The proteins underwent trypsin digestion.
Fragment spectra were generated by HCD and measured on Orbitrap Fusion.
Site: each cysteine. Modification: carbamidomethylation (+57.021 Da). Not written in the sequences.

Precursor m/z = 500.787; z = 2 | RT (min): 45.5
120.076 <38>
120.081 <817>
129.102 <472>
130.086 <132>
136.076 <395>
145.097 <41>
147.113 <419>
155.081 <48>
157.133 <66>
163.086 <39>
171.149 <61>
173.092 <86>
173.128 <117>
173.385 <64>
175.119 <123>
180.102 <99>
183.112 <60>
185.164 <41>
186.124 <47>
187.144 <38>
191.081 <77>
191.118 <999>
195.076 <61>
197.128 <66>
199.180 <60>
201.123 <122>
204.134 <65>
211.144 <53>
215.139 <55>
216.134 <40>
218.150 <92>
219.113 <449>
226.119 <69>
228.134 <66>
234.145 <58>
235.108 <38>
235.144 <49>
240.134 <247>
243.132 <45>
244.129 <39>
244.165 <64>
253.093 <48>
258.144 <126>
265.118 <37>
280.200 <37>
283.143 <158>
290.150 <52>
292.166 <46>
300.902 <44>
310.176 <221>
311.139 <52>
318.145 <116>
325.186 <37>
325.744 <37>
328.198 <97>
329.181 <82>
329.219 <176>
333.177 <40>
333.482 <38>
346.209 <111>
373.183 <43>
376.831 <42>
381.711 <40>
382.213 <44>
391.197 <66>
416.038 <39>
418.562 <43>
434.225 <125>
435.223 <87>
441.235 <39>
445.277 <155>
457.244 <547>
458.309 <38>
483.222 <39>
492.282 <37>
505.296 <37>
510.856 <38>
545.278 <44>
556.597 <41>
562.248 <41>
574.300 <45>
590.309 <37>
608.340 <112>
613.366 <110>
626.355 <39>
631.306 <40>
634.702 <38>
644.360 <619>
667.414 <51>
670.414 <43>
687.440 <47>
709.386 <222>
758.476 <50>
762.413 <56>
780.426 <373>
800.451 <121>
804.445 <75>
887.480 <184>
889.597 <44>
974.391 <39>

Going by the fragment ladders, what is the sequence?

The 2+ precursor ion, m/z 500.787, has neutral mass 999.559 Da.

y ladder (C-terminus first), start = water + proton (19.018):
y1 147.113: +128.095 = K
y2 204.134: +57.021 = G
y3 333.177: +129.043 = E
y4 434.225: +101.048 = T
y6 644.360: +210.135 = a gap that could be L/I + P
y 800.451: +156.091 = a gap that could be R, or G + V
y 887.480: +87.029 = S
Subtract the last y ion from the whole peptide (MH+): 113.09 = L/I

b series, N-terminal end first, starting from the mass of a proton (1.007):
b2 201.123: +200.116 = a gap that could be L/I + S, or T + V
b3 258.144: +57.021 = G

Joining the ladders at b 258.144 and y 644.360: 99.07 = V

Reading, N- to C-terminus: LSGV[gap 210.135]TEGK (unresolved stretches are given as masses). Mass does not tell L from I, so L stands for either.

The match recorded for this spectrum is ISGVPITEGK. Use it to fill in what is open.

The gap of 210.135 is PI, calculated 210.137.
Total: 999.560 Da calculated, 999.559 Da from the precursor.

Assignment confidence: very strong
Peak identities:
- y(1), 147.113
- y(2), 204.134
- y(3), 333.177
- y(4), 434.225
- y(6), 644.360
- y(8), 800.451
- y(9), 887.480
- b(2), 201.123
- b(3), 258.144
- y(1)-H2O, 129.102
- y(1)-NH3, 130.086
- y(2)-H2O, 186.124
- y(6)-H2O, 626.355
- b(2)-H2O, 183.112
- b(3)-H2O, 240.134
- a(2), 173.128
- int(SGV-H2O), 226.119
- int(SGV), 244.129
- int(PITE), 441.235
Probable second peptide in the scan: AFATYVQAK/2 at m/z 499.77, with y(2) 218.150, b(2) 219.113, b(3) 290.150, y(3) 346.209, b(4) 391.197, y(4) 445.277, y(5) 608.340, y(6) 709.386, y(7) 780.426